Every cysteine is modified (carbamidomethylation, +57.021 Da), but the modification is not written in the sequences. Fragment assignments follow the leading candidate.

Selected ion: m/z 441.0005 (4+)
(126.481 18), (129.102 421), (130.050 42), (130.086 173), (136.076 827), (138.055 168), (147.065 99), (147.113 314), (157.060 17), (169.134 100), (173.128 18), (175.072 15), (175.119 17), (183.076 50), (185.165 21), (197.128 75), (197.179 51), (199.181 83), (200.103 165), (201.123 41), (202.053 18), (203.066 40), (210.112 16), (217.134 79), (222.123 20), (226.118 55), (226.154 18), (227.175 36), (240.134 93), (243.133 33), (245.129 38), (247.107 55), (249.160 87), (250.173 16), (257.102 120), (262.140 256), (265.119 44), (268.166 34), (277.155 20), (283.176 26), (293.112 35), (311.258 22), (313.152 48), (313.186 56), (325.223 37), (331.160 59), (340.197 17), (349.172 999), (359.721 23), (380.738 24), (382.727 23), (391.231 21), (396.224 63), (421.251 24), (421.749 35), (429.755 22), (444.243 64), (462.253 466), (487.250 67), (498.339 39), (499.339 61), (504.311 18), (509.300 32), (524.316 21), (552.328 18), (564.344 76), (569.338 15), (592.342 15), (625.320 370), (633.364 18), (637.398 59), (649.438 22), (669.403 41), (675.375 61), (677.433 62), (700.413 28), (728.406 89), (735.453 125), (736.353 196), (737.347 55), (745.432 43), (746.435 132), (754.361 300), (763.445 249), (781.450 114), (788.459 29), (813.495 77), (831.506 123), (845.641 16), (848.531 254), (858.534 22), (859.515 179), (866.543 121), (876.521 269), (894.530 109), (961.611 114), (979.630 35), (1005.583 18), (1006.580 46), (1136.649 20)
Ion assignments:
* 147.113 = y1
* 262.140 = y2
* 349.172 = y3
* 462.253 = y4
* 625.320 = y5
* 754.361 = y6
* 781.450 = b7
* 391.231 = b7^2+
* 894.530 = b8
* 504.311 = b9^2+
* 1136.649 = b10
* 129.102 = y1-H2O
* 130.086 = y1-NH3
* 331.160 = y3-H2O
* 444.243 = y4-H2O
* 736.353 = y6-H2O
* 737.347 = y6-NH3
* 240.134 = b2-H2O
* 564.344 = b5-H2O
* 283.176 = b5-NH3^2+
* 763.445 = b7-H2O
* 876.521 = b8-H2O
* 866.543 = a8
* 169.134 = int. PV-CO
* 173.128 = int. LS-CO
* 175.072 = int. SD-CO
* 197.128 = int. PV
* 199.181 = int. LI-CO
* 200.103 = int. AQ
* 201.123 = int. LS
* 203.066 = int. SD
* 226.154 = int. KP
* 227.175 = int. LI
* 243.133 = int. IE
* 249.160 = int. YL-CO
* 265.119 = int. EY-CO
* 268.166 = int. PVA
* 277.155 = int. YL
* 293.112 = int. EY
* 313.186 = int. AQL
* 325.223 = int. KPV
* 396.224 = int. PVAQ
* 136.076 = imm. Y
Interpretation: EKKPVAQLIEYLSDK
Match confidence: 99%
Calculated monoisotopic mass: 1759.9720 Da
Precursor mass error: +0.5 ppm
Taxon: Sordaria macrospora
Residues the ladder does not order: E1-Q7

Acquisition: Organism of origin: Sordaria macrospora. Experimental condition: strain: R19027 (wild type); genotype: wild type; genome: PRJNA391581; material: mycelium; time: 7 days; medium: BMM liquid medium; method: trypsin digestion, pH 8. Proteolysis was carried out with trypsin.